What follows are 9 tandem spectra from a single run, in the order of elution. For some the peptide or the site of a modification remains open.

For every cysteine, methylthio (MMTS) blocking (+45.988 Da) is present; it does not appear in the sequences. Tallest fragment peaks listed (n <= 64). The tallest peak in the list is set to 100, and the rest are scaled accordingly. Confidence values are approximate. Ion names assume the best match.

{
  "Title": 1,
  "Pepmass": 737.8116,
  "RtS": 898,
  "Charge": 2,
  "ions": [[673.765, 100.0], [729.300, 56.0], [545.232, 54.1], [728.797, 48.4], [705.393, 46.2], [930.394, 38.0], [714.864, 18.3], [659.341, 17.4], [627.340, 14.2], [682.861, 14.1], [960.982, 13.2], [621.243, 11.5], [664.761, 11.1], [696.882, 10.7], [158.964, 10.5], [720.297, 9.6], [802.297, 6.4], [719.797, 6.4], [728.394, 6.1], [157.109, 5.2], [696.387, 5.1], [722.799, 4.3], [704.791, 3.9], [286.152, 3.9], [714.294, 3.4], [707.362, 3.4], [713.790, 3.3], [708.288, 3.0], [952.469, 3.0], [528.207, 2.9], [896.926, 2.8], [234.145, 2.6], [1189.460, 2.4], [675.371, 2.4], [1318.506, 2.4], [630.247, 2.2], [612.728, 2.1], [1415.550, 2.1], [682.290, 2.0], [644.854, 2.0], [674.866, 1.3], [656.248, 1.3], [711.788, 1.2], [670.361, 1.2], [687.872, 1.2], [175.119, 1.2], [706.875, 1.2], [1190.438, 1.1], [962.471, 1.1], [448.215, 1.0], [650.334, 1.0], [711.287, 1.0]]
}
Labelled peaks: 729.300 = precursor-NH3++, 545.232 = b5, 930.394 = y8, 621.243 = b11++, 664.761 = b12++, 286.152 = b2, 528.207 = b5-NH3, 234.145 = y2, 1318.506 = y12, 612.728 = b11-NH3++, 682.290 = b6, 656.248 = b12-NH3++
Proposed sequence: REGSDHSSSFESK with a sodium ion in place of a proton (+21.982 Da) (unlocalised), 90%

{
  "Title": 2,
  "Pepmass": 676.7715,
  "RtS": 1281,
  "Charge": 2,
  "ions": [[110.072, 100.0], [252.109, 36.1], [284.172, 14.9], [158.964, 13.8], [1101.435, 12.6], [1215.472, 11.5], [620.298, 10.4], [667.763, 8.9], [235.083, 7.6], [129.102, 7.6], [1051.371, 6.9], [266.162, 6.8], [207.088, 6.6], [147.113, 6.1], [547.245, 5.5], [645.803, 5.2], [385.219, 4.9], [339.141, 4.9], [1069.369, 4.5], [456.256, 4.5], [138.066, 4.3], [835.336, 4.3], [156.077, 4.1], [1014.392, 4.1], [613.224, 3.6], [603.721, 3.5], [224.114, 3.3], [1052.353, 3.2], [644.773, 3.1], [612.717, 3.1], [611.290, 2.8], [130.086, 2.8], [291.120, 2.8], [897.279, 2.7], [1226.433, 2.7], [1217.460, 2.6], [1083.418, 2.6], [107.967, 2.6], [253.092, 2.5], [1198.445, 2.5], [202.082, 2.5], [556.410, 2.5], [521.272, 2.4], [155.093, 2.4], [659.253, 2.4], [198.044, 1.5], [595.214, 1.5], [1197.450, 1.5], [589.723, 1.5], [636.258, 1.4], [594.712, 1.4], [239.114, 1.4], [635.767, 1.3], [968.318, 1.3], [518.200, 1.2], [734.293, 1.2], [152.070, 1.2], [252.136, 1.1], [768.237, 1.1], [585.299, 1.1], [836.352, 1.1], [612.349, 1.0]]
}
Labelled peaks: nothing assigned
Proposed sequence: unknown

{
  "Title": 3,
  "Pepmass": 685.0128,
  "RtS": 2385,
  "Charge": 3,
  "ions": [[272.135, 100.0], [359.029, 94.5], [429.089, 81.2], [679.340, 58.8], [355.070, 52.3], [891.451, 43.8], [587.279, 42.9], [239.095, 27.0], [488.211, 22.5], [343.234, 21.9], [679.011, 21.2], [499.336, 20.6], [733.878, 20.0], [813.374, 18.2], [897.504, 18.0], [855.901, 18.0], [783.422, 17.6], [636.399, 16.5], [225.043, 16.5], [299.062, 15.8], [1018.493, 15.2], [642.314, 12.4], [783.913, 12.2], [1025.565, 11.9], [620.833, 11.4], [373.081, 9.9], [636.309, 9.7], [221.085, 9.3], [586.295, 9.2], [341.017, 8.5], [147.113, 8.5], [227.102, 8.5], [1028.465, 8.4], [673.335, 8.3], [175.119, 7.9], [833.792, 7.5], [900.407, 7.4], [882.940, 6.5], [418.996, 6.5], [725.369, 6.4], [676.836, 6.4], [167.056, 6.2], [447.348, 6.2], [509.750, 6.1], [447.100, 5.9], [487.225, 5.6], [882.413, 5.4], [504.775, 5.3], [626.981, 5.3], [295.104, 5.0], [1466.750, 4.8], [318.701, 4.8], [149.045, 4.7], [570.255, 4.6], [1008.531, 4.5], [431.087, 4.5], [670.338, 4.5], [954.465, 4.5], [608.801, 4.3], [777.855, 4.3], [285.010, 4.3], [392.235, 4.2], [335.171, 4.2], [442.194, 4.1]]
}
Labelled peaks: 272.135 = b2, 679.340 = precursor-NH3+++, 891.451 = y15++, 587.279 = b5, 488.211 = b4, 343.234 = y3, 679.011 = precursor-H2O+++, 499.336 = y4, 733.878 = y12++, 813.374 = b7, 897.504 = y7, 855.901 = b14++, 636.399 = y5, 1025.565 = y8, 620.833 = y10++, 147.113 = y1, 227.102 = internal-PE, 1028.465 = b9, 900.407 = b8, 882.940 = y15-NH3++, 725.369 = y12-NH3++, 676.836 = y11-NH3++, 504.775 = y8-NH3++, 1466.750 = y12, 318.701 = y5++, 570.255 = b5-NH3, 1008.531 = y8-NH3, 777.855 = b13++, 392.235 = y6++, 442.194 = b8-NH3++
Proposed sequence: RN(+0.98)TDVPESQQNFHRPVK, 99%

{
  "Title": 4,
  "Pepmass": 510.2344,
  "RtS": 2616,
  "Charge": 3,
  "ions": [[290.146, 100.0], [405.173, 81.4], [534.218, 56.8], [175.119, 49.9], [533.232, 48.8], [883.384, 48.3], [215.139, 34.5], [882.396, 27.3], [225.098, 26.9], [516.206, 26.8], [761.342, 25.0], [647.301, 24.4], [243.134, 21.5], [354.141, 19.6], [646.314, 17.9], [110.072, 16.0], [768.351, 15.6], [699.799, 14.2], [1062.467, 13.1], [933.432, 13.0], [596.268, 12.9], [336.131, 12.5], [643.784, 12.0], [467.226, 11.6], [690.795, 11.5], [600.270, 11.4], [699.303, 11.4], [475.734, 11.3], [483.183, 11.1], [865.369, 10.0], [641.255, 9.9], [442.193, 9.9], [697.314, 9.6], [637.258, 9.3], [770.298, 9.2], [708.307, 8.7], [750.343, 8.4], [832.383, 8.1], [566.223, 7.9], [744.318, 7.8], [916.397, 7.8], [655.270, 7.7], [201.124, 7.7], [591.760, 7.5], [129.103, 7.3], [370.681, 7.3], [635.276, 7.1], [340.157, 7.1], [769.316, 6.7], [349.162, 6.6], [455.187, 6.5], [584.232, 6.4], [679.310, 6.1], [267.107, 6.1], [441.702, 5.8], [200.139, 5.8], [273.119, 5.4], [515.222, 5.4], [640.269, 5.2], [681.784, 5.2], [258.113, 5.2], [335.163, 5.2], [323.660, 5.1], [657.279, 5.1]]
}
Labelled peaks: 290.146 = y2, 405.173 = y3, 175.119 = y1, 533.232 = y4, 883.384 = b8, 215.139 = a2, 225.098 = internal-SH, 516.206 = y4-NH3, 761.342 = y6, 243.134 = b2, 354.141 = internal-ESH, 646.314 = y5, 110.072 = H immonium, 768.351 = b7, 699.799 = y12-NH3++, 1062.467 = y9, 933.432 = y8, 596.268 = b5, 336.131 = internal-ESH-H2O, 643.784 = y11++, 467.226 = b4, 600.270 = y10++, 699.303 = y12-H2O++, 483.183 = internal-ESHE, 865.369 = b8-H2O, 442.193 = b8++, 697.314 = b6, 708.307 = y12++, 750.343 = b7-H2O, 832.383 = y7, 744.318 = y6-NH3, 916.397 = y8-NH3, 591.760 = y10-NH3++, 635.276 = y11-NH3++, 340.157 = b6-H2O++, 349.162 = b6++, 455.187 = internal-SHET, 679.310 = b6-H2O, 267.107 = internal-HE, 273.119 = y2-NH3, 515.222 = y4-H2O, 258.113 = y4-H2O++, 323.660 = y5++
Proposed sequence: IESHETAN(+0.98)LQDDR, 65%; IESHETANLQ(+0.98)DDR, 15%; something else, 20%
Positional isomers that this scan does not fully resolve.

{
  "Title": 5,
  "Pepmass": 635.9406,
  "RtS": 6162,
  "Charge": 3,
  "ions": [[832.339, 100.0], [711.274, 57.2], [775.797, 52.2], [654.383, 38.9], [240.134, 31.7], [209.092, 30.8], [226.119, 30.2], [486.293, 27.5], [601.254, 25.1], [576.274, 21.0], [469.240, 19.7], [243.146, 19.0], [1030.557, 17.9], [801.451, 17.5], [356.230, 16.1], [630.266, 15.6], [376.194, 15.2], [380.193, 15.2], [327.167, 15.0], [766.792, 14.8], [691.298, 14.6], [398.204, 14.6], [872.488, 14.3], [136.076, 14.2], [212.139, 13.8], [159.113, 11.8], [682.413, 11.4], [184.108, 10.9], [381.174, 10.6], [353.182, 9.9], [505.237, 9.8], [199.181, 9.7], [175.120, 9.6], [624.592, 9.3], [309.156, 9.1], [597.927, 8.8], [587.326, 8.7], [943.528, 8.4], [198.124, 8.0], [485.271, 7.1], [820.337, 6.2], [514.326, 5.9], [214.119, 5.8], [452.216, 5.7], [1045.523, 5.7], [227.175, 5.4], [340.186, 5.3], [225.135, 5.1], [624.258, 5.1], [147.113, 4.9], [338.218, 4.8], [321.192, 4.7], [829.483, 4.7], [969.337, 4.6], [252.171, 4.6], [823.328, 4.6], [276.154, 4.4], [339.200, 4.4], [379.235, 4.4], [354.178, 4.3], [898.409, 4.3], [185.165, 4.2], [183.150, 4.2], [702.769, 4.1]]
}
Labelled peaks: nothing assigned
Proposed sequence: no peptide assigned

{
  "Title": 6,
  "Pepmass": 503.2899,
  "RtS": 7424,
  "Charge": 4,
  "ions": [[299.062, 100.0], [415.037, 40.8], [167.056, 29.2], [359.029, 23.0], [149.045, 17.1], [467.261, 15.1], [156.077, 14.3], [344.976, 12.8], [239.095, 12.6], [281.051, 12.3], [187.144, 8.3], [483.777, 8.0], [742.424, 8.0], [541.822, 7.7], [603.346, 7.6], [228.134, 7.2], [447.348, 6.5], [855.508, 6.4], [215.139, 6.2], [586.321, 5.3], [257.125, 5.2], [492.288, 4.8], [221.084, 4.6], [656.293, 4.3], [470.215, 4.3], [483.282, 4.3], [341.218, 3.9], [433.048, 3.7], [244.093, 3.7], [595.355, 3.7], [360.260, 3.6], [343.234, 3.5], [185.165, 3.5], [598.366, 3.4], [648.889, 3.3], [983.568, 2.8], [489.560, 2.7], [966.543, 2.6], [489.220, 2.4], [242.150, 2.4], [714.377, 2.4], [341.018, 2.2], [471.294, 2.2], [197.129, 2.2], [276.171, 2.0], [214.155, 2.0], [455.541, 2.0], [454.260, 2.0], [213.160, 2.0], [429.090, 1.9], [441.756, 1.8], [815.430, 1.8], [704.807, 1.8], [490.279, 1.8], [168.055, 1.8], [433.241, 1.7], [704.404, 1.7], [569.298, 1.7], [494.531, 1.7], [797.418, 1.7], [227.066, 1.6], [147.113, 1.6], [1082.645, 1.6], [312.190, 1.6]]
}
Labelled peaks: 467.261 = y4, 156.077 = y1, 483.777 = y8-NH3++, 742.424 = y6, 541.822 = y9++, 855.508 = y7, 586.321 = b5, 257.125 = y2, 492.288 = y8++, 483.282 = y8-H2O++, 341.218 = internal-LVQ, 595.355 = y5, 343.234 = b3, 598.366 = y10++, 648.889 = y11++, 983.568 = y8, 966.543 = y8-NH3, 714.377 = b6, 471.294 = b4, 815.430 = b7, 704.404 = y12-NH3++, 569.298 = b5-NH3, 797.418 = b7-H2O, 1082.645 = y9, 312.190 = internal-PLT
Proposed sequence: KTLQDQTLVQIFKPLTH, 99%

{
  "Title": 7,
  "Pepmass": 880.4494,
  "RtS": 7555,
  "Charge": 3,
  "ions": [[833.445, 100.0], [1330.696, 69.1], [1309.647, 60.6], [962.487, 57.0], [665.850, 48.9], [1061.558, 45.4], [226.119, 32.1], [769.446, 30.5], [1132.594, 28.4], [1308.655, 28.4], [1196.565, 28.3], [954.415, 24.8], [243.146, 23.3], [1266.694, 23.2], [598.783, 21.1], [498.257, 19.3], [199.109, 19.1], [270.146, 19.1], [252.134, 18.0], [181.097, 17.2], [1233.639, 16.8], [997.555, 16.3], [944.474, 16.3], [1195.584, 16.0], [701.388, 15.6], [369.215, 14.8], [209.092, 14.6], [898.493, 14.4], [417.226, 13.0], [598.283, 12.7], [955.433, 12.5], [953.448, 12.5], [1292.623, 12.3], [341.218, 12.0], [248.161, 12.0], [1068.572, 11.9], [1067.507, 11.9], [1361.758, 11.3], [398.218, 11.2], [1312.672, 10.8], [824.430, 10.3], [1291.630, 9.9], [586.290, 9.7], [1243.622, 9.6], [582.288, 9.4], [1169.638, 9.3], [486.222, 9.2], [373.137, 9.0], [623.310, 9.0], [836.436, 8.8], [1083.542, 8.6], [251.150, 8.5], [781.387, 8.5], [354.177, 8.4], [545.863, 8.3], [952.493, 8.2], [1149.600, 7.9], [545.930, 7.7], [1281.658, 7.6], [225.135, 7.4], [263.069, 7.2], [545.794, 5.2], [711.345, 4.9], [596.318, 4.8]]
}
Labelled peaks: 833.445 = y7, 1330.696 = y12, 1309.647 = b11, 962.487 = y8, 665.850 = y12++, 1061.558 = y9, 226.119 = b2-NH3, 769.446 = y7-CH4SO, 1132.594 = y10, 1196.565 = b10, 243.146 = b2, 1266.694 = y12-CH4SO, 598.783 = b10++, 498.257 = internal-PTAVE, 199.109 = internal-PT, 270.146 = internal-PTA, 252.134 = internal-PTA-H2O, 181.097 = internal-PT-H2O, 1233.639 = y11, 997.555 = y9-CH4SO, 944.474 = y8-H2O, 369.215 = internal-PTAV, 898.493 = y8-CH4SO, 417.226 = y7++, 1292.623 = b11-NH3, 248.161 = y2, 1312.672 = y12-H2O, 824.430 = b7, 1291.630 = b11-H2O, 586.290 = internal-PLM(+15.99)EV, 582.288 = internal-PQQN(+0.98)L, 1169.638 = y11-CH4SO, 486.222 = internal-N(+0.98)LQE, 373.137 = internal-QED, 623.310 = y5, 781.387 = b14-NH3++, 354.177 = internal-PQQ, 952.493 = b8, 225.135 = b2-H2O, 711.345 = b6, 596.318 = b5
Proposed sequence: NKPQQN(+0.98)LQEDLPTAVEPLM(+15.99)EVTK, 95%

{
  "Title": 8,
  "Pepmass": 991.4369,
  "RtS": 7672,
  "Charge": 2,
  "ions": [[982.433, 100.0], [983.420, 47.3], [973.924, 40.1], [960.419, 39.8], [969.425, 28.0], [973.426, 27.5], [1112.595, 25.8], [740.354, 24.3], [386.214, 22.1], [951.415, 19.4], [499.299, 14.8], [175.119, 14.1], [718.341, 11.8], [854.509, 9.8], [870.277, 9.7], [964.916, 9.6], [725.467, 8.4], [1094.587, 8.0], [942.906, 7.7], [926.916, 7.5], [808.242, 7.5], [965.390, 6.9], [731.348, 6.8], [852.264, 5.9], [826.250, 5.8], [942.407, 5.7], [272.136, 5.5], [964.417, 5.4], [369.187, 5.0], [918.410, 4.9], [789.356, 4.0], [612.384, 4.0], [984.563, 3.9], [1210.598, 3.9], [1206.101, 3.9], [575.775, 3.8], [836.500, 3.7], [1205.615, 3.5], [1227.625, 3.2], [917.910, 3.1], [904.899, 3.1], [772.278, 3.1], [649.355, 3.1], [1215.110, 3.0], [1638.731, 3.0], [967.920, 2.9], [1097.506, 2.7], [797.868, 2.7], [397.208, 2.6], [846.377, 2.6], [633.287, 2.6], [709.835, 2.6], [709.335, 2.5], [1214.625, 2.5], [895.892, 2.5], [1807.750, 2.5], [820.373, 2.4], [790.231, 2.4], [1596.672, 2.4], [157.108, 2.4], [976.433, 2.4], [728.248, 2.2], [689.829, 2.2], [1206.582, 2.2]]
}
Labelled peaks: nothing assigned
Proposed sequence: unidentified

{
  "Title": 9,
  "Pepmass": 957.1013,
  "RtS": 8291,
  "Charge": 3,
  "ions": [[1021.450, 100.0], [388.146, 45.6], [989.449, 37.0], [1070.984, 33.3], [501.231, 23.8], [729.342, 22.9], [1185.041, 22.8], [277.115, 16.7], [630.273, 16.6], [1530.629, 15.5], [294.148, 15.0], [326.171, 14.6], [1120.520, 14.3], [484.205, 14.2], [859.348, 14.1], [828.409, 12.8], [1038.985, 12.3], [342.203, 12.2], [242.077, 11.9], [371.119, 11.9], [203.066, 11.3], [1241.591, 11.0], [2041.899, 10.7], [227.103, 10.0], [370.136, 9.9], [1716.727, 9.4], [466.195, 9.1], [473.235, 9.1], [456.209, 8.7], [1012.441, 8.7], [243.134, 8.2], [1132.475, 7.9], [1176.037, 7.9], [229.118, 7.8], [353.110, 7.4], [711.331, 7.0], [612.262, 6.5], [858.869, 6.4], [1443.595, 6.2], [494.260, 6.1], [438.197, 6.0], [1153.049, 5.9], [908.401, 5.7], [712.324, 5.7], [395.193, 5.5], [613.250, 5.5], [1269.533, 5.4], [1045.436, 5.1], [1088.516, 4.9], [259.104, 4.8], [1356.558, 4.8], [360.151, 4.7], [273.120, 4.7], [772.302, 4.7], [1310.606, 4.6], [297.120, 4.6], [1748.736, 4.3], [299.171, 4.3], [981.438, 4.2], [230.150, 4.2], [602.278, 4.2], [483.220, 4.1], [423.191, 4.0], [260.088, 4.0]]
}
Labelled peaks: 1021.450 = y19++, 388.146 = b4, 989.449 = y19-CH4SO++, 1070.984 = y20++, 501.231 = b5, 729.342 = b7, 1185.041 = y22++, 630.273 = b6, 1530.629 = y14, 294.148 = y2, 326.171 = internal-VPE, 1120.520 = y21++, 484.205 = b5-NH3, 828.409 = b8, 1038.985 = y20-CH4SO++, 342.203 = internal-IEV, 242.077 = b3-H2O, 371.119 = b4-NH3, 203.066 = b2, 1241.591 = y23++, 2041.899 = y19, 227.103 = internal-PE, 370.136 = b4-H2O, 1716.727 = y16, 473.235 = a5, 1012.441 = y19-H2O++, 243.134 = internal-IE, 1132.475 = y10, 1176.037 = y22-H2O++, 229.118 = internal-EV, 711.331 = b7-H2O, 612.262 = b6-H2O, 858.869 = y16++, 1443.595 = y13, 908.401 = y17++, 712.324 = b7-NH3, 613.250 = b6-NH3, 1269.533 = y11, 1045.436 = y9, 1088.516 = y21-CH4SO++, 1356.558 = y12, 360.151 = a4, 273.120 = internal-SGQ, 772.302 = y6, 299.171 = internal-GQI, 981.438 = y9-CH4SO, 230.150 = y2-CH4SO, 602.278 = a6, 483.220 = b5-H2O, 423.191 = y3, 260.088 = b3
Proposed sequence: N(+0.98)SGQIEVVPEVSVSSSHSSVSSCLEM(+15.99)K, 90%

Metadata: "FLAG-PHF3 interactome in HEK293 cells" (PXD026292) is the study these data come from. Derived from Homo sapiens. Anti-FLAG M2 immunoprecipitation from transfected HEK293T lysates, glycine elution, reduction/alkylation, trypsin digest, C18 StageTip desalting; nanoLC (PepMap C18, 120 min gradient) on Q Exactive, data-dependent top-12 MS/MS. Recorded for this sample: strain: HEK293T; material: cells (anti-FLAG immunoprecipitate); time: 48 h after transfection. The proteins had been digested by trypsin. Instrument = Q Exactive; fragmentation = HCD.